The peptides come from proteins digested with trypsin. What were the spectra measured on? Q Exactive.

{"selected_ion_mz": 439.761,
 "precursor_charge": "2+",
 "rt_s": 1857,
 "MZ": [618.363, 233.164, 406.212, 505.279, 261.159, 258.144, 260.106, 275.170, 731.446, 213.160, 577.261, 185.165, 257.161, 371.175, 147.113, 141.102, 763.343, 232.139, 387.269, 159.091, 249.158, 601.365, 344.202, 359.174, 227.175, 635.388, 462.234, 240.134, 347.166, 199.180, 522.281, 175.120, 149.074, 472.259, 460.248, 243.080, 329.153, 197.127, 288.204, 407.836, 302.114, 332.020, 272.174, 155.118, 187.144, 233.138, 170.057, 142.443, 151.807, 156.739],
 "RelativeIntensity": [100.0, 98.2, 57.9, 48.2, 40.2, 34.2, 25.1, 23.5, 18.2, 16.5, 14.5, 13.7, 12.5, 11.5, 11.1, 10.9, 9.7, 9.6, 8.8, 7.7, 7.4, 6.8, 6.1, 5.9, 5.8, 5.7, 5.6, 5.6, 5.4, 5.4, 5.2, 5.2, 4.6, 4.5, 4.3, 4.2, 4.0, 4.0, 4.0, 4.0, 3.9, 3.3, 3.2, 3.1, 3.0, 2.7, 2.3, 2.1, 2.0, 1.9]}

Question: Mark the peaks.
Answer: {"147.113": "y1 +K", "275.170": "y2 +Q", "406.212": "y3 +M", "505.279": "y4 +V", "618.363": "y5 +I", "731.446": "y6 +L", "261.159": "b2 +FL", "257.161": "y2-H2O", "258.144": "y2-NH3", "233.164": "a2", "185.165": "internal IV-CO", "199.180": "internal LI-CO", "213.160": "internal IV", "227.175": "internal LI", "260.106": "internal MQ", "344.202": "internal IVM", "359.174": "internal VMQ", "472.259": "internal IVMQ"}

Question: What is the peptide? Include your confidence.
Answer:
1. FLIVMQK, probability 99%

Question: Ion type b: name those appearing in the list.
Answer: b2.

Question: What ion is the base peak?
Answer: m/z 618.363 is y5: the last 5 residues (IVMQK), charge 1+.

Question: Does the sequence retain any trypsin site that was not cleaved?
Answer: There are none.